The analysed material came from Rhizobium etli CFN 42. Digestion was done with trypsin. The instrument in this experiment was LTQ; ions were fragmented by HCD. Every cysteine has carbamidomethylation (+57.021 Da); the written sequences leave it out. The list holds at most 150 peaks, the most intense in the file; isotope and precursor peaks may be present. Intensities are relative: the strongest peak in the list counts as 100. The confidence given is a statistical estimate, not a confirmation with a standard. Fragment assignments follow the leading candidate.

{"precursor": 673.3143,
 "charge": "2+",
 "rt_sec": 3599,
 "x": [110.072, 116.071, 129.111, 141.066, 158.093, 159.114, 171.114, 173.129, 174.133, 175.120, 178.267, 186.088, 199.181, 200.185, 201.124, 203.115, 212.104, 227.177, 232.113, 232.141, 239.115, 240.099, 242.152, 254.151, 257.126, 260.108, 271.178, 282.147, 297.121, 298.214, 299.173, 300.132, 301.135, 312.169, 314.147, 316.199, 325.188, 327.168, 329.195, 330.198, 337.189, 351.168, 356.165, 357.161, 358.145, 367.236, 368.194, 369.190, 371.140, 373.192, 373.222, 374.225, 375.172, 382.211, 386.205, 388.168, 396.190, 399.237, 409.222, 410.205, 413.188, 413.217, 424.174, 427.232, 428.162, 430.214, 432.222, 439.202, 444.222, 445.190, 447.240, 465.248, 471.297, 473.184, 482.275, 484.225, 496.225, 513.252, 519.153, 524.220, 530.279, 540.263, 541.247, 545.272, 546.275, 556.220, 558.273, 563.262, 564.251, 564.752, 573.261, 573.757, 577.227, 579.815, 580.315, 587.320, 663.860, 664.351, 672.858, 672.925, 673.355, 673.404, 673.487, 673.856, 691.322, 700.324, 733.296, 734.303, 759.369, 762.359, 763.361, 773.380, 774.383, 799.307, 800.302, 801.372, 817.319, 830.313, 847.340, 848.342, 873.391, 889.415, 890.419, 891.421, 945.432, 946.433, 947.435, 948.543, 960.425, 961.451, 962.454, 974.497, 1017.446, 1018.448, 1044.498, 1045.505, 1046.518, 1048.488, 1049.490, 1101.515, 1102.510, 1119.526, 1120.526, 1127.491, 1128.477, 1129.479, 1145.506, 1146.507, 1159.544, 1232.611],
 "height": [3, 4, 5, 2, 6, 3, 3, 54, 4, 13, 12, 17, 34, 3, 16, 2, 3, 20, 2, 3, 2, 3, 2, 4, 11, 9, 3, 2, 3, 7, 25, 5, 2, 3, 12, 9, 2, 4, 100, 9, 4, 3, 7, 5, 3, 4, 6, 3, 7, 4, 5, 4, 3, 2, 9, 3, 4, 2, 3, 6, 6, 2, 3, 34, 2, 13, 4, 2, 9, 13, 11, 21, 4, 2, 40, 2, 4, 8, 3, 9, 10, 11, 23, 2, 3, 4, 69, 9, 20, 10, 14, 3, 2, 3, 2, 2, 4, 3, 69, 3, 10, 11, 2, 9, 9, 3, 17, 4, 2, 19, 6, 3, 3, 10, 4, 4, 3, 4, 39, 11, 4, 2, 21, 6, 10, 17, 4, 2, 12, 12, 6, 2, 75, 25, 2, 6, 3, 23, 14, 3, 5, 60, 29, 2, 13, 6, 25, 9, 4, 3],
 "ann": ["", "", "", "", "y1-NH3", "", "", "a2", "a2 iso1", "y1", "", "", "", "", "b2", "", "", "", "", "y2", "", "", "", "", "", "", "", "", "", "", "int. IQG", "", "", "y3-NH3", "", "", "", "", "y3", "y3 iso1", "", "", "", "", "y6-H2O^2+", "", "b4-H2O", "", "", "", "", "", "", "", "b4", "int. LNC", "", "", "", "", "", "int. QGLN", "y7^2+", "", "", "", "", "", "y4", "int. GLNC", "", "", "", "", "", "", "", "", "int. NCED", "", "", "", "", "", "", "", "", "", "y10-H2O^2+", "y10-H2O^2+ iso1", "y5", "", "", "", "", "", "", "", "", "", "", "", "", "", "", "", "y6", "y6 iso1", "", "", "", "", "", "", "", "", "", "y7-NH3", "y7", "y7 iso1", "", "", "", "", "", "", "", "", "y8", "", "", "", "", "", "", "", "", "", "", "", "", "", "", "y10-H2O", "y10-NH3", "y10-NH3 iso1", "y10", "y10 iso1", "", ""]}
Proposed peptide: SIQGLNCEDPGR (confidence 99%)
Modified residues: only the fixed ones | Formula: C53H88N18O21S | Calculated mass: 1344.6092 Da | Precursor mass error: +3.6 ppm | Share of listed intensity explained: 30% | Cleavages seen: 9 of 11 | Organism: Rhizobium etli | Residues whose order the peaks leave open: S1-I2, Q3-G4